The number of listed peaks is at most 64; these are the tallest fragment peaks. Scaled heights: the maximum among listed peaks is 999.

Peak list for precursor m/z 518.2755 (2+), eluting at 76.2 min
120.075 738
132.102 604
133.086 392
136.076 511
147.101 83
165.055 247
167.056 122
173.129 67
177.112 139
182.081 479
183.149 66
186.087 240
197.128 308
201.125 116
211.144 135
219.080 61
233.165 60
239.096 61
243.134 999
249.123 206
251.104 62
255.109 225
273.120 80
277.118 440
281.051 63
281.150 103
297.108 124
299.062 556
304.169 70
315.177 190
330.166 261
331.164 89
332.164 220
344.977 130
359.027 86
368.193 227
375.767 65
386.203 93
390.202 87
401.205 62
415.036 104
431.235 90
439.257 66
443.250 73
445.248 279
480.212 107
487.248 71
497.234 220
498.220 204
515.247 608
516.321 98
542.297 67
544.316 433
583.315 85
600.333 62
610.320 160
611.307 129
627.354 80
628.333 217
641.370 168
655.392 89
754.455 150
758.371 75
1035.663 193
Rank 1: NASLEIFEL, 99%
Molecular formula: C47H74N10O16; Theoretical neutral mass: 1034.5284 Da; Species: Homo sapiens; Residues whose order the peaks leave open: N1-A2, F7-E8
What each peak is:
y1	132.102
b2	186.087
y2-H2O	243.134
b3-H2O	255.109
b3	273.120
SLE internal	330.166
b4-H2O	368.193
b4	386.203
y3-H2O	390.202
ASLE internal	401.205
SLEI internal	443.250
a5	487.248
b5-H2O	497.234
b5-NH3	498.220
b5	515.247
a6	600.333
b6-H2O	610.320
b6-NH3	611.307
b6	628.333
b7-NH3	758.371

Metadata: Sample source (organism): Homo sapiens. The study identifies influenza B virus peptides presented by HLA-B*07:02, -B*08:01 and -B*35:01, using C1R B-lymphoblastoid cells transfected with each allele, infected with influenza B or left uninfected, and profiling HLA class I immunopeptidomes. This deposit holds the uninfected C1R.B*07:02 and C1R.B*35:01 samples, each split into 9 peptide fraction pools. Sample details: strain: C1R.B*35:01; material: B-lymphoblastoid cells; genotype: transfected with HLA-B*35:01; treatment: uninfected; extract: HLA class I peptides immunopurified with W6/32 antibody; fraction: pool 2. Digestion enzyme: none used. The instrument was Q Exactive.